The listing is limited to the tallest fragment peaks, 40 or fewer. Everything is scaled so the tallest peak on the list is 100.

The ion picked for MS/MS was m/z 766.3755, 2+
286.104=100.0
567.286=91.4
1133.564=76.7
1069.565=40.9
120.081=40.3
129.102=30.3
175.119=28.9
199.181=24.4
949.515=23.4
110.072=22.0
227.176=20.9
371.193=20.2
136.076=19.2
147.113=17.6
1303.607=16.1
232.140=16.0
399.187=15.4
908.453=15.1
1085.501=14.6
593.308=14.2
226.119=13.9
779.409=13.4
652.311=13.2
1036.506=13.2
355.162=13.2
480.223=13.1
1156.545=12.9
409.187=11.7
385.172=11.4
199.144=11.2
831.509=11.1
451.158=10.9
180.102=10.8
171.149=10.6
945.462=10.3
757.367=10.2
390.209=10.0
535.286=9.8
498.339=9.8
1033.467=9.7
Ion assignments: 175.119 [y1]; 409.187 [y3]; 480.223 [y4]; 593.308 [y5]; 779.409 [y7]; 390.209 [y7++]; 908.453 [y8]; 1036.506 [y10]; 1133.564 [y11]; 567.286 [y11++]; 286.104 [b3]; 399.187 [b4]; 1069.565 [y11-CH4SO]; 535.286 [y11-CH4SO++]; 371.193 [a4]; 757.367 [precursor-H2O++]; 226.119 [int. PGA]; 355.162 [int. PGAE]
Possible sequences:
#1 [Delta:H(2)C(2)]-SGDLPGAESVLASM[Oxidation]R, probability 85%
Precursor error: +1.1 ppm | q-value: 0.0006 | Observed mass: 1530.736 Da

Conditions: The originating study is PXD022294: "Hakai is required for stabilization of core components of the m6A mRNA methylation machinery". The sample derives from Drosophila melanogaster. Protease used: trypsin. The fragmentation method was HCD, and the measurements were made on Q Exactive Plus.